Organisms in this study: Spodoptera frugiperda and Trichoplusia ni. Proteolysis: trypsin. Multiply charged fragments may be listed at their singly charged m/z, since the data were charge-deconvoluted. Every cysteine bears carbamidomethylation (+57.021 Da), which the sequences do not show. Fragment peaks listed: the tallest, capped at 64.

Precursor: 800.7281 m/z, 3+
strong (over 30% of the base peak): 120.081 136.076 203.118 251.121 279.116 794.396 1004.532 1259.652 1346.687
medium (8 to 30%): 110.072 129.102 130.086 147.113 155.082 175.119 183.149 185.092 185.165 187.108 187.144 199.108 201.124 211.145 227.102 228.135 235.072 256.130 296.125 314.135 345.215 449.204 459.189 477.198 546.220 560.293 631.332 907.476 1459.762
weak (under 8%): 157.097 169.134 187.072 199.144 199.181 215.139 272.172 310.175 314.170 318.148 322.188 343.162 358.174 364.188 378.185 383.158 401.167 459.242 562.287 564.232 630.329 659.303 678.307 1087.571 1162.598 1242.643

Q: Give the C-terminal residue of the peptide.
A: Residue: arginine (R).

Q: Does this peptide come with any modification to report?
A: No, none to report.

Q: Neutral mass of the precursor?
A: The expression (m/z − 1.00728) × 3 evaluates to 2399.162 Da.

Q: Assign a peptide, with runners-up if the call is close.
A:
- FMVSPESYISPGTPLYATHFR: 99%

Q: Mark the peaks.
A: 175.12 is y1; 322.19 is y2; 459.24 is y3; 560.29 is y4; 631.33 is y5; 794.40 is y6; 907.48 is y7; 1004.53 is y8; 1162.60 is y10; 1259.65 is y11; 630.33 is y11^2; 1346.69 is y12; 1459.76 is y13; 279.12 is b2; 378.19 is b3; 1087.57 is y9-H2O; 251.12 is a2; 155.08 is PG internal; 157.10 is SP-CO internal; 183.15 is PL-CO internal; 185.09 is SP internal; 187.11 is VS internal; 199.11 is TP internal; 201.12 is IS internal; 211.15 is PL internal; 227.10 is PE internal; 256.13 is PGT internal; 296.13 is SPE-H2O internal; 314.14 is SPE internal; 318.15 is MVS internal; 343.16 is SPGT internal; 364.19 is SYI internal; 401.17 is SPES internal; 477.20 is PESY internal; 110.07 is immonium H; 120.08 is immonium F; 136.08 is immonium Y

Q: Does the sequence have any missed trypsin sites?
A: Missed sites: 0.

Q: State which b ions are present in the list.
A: b2 and b3.

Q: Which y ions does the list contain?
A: y1, y2, y3, y4, y5, y6, y7, y8, y10, y11, y12 and y13.